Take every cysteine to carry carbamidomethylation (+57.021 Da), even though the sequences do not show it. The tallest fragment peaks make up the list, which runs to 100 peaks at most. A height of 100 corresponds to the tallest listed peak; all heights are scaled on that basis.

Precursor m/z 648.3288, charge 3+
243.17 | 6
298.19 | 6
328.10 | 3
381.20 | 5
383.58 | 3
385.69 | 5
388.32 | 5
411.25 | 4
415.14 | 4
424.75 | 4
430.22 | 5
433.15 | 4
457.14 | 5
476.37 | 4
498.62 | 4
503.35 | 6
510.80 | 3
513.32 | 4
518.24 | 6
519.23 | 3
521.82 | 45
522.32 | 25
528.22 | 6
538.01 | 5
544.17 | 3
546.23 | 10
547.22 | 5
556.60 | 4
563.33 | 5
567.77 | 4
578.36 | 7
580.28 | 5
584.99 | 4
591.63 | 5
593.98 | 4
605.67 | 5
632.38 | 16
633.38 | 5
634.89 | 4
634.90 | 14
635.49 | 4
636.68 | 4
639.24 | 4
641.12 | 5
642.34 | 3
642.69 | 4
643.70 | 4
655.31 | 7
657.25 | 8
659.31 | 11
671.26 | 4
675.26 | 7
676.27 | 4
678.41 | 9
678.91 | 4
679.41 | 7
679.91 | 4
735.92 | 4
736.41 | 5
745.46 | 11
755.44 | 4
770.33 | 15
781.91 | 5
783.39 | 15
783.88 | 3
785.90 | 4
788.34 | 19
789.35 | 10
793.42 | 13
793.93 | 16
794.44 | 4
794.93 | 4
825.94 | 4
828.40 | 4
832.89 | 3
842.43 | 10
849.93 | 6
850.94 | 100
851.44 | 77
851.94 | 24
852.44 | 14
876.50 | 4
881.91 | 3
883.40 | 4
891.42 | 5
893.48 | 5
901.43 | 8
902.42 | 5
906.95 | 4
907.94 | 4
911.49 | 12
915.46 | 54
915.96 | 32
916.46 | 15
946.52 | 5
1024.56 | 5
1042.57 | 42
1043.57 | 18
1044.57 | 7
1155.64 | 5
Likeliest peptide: LEDDDSLLPAEIEDKKL
Estimated probability: 0.99
Precursor mass error: -7.0 ppm | Intensity explained: 42% | Species: Homo sapiens
Ion assignments:
y3 +KKL 388.32
y4 +D 503.35
y5 +E 632.38
y6 +I 745.46
y9 +PAE 1042.57
y9²⁺ 521.82
y10 +L 1155.64
y11²⁺ +L 634.90
y12²⁺ +S 678.41
y14²⁺ +DD 793.42
y15²⁺ +D 850.94
y16²⁺ +E 915.46
b6 675.26
b7 +L 788.34
b8 +L 901.43
b7-H2O 770.33
y5 M+1 633.38
b6 M+1 676.27
b7 M+1 789.35
b8 M+1 902.42
y9 M+1 1043.57

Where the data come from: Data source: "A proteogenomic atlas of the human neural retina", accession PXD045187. Biological source: Homo sapiens. The sample was digested using chymotrypsin. The peptides were measured on timsTOF Pro 2. Expect fragment mass errors of up to 0.5 m/z.